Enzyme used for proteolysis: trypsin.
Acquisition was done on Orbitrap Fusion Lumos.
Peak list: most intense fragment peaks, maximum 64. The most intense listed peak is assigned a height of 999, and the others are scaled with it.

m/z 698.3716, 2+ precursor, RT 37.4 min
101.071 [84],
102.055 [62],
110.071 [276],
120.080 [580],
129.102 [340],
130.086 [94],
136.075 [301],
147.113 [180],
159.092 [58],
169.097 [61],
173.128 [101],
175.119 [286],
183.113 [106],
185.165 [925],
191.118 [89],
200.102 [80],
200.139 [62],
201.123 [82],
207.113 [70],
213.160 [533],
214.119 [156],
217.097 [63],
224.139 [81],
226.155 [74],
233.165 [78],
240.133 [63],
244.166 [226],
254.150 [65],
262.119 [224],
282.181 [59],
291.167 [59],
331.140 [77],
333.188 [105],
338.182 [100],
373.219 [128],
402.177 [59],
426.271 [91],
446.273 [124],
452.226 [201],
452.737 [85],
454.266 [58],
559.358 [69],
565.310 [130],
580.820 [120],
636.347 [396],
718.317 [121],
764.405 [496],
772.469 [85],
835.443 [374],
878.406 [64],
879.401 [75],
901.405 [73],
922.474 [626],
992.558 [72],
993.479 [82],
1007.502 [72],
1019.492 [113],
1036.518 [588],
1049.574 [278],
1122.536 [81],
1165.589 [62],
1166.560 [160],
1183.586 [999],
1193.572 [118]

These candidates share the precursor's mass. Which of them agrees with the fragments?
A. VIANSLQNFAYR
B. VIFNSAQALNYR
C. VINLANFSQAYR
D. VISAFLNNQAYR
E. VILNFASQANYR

VIFNSAQALNYR, listed as B. Matched b and y ions by option: 4 for A, 11 for B, 4 for C, 4 for D and 5 for E.

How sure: 99%
Matched peaks:
- immonium Q, 101.071
- immonium F, 120.080
- immonium Y, 136.075
- y1, 175.119
- a2, 185.165
- internal-AQ, 200.102
- b2, 213.160
- internal-FN, 262.119
- y2, 338.182
- y3, 452.226
- y8-H2O++, 452.737
- y4, 565.310
- y5, 636.347
- y6, 764.405
- y7, 835.443
- y8, 922.474
- y9-NH3, 1019.492
- y9, 1036.518
- y10-NH3, 1166.560
- y10, 1183.586
Probable second peptide in the scan: FAQGGYNVIITGR (2+, m/z 698.37): y3 333.188, y4 446.273, y5 559.358, y7 772.469, y9 992.558, y10 1049.574